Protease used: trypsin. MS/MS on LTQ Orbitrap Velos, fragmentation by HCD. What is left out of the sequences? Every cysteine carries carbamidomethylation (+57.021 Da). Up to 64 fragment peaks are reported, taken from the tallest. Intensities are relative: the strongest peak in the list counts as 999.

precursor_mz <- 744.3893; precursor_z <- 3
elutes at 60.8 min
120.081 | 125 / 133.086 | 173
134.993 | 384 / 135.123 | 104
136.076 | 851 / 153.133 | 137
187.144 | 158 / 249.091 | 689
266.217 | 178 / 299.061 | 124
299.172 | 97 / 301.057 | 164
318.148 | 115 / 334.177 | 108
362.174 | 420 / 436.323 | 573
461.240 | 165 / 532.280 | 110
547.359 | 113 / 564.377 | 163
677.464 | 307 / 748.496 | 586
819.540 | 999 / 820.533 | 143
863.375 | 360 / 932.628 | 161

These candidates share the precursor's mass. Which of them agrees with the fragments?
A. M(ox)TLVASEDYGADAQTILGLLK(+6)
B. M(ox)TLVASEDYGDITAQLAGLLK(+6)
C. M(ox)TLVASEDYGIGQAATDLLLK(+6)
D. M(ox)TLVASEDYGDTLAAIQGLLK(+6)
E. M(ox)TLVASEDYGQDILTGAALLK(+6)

D.

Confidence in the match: high, 99%
Interpreted peaks: y8 (819.540) | Imm-Y (136.076) | b2 (249.091) | y7 (748.496) | y4 (436.323) | b3 (362.174) | b8 (863.375) | y6 (677.464) | y2 (266.217) | b4 (461.240) | y5 (564.377) | y9 (932.628) | y1 (153.133) | y5-NH3 (547.359) | b5 (532.280) | a3 (334.177) | y1-H2O (135.123) | internal IQG (299.172)